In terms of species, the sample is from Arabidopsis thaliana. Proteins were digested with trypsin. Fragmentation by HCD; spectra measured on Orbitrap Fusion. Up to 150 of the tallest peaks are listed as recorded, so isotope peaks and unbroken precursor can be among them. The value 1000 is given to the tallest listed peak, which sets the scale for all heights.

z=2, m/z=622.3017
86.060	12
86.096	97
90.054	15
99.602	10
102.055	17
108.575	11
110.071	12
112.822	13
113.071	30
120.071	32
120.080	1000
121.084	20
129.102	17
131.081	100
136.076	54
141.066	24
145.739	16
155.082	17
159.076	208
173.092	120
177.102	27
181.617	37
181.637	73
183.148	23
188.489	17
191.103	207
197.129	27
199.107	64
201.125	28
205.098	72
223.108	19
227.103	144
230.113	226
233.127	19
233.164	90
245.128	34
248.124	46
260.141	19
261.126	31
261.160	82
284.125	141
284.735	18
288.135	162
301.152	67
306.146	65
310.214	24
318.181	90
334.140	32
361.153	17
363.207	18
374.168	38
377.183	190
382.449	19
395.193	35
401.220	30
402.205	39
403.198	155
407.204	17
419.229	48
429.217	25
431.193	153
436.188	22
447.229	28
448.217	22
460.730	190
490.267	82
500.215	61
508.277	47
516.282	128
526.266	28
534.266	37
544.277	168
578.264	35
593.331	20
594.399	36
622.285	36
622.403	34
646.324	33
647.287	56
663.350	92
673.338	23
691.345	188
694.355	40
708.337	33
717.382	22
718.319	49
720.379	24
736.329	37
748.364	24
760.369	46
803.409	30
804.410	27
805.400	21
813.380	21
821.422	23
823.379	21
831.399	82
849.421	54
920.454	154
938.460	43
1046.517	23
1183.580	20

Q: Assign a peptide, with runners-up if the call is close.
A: ASFPEGFLFGTA
Confidence: confident

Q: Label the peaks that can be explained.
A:
L/I immonium 86.096
y1 90.054
E immonium 102.055
F immonium 120.080
F immonium M+1 121.084
a2 131.081
b2-18 141.066
b2 159.076
y2-18 173.092
int GF-28 177.102
y2 191.103
int PE-28 199.107
int GF 205.098
int PE 227.103
y3-18 230.113
int FL-28 233.164
int FP 245.128
y3 248.124
int FL 261.160
int PEG 284.125
b3-18 288.135
b3 306.146
int GFL 318.181
int EGF 334.140
int FPE 374.168
y4-18 377.183
y4 395.193
b4 403.198
int LFGT 419.229
int FPEG 431.193
y5-18 490.267
y5 508.277
int PEGFL 544.277
int PEGFLF 691.345
y7-18 694.355
a7 708.337
b7-18 718.319
b7 736.329
a8 821.422
b8-18 831.399
b8 849.421
y9-18 920.454
y9 938.460